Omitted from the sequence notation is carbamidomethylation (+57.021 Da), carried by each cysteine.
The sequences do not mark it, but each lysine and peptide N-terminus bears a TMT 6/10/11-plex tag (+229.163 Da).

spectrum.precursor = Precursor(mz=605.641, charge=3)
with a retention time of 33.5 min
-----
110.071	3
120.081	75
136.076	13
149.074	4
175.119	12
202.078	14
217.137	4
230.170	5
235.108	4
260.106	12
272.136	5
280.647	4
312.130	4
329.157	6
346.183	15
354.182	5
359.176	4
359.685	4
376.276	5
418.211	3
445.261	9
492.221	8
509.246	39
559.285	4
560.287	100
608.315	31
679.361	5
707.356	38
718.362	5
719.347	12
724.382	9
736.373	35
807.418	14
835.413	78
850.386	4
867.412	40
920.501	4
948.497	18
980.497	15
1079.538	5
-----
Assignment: TNDFQIMQVYGNR
Probability: 99%
Mods: only the fixed ones | Molecular formula: C76[13C]4H124N21[15N]O24S | Theoretical neutral mass: 1813.8984 Da | Backbone bonds with an ion: 10 of 12 | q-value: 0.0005 | Stretches of unproven order: T1-N2, G11-N12
Ion assignments:
-----
110.071	3 ?
120.081	75 imm. F
136.076	13 imm. Y
149.074	4 ?
175.119	12 y(1)+
202.078	14 ?
217.137	4 ?
230.170	5 intact tag
235.108	4 ?
260.106	12 internal MQ
272.136	5 y(2)-NH3+
280.647	4 ?
312.130	4 ?
329.157	6 y(3)-NH3+
346.183	15 y(3)+
354.182	5 ?
359.176	4 internal MQV
359.685	4 ?
376.276	5 ?
418.211	3 ?
445.261	9 b(2)+
492.221	8 y(4)-NH3+
509.246	39 y(4)+
559.285	4 ?
560.287	100 b(3)+
608.315	31 y(5)+
679.361	5 a(4)+
707.356	38 b(4)+
718.362	5 ?
719.347	12 y(6)-NH3+
724.382	9 ?
736.373	35 y(6)+
807.418	14 a(5)+
835.413	78 b(5)+
850.386	4 y(7)-NH3+
867.412	40 y(7)+
920.501	4 a(6)+
948.497	18 b(6)+
980.497	15 y(8)+
1079.538	5 b(7)+
-----

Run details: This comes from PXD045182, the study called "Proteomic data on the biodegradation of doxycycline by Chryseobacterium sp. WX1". The origin of the sample is Chryseobacterium sp. P567. Recorded for this sample: strain: WX1; material: cells; time: 24 h; medium: doxycycline degradation medium. Digestion of the proteins employed trypsin. Measured on Orbitrap Exploris 480 (HCD).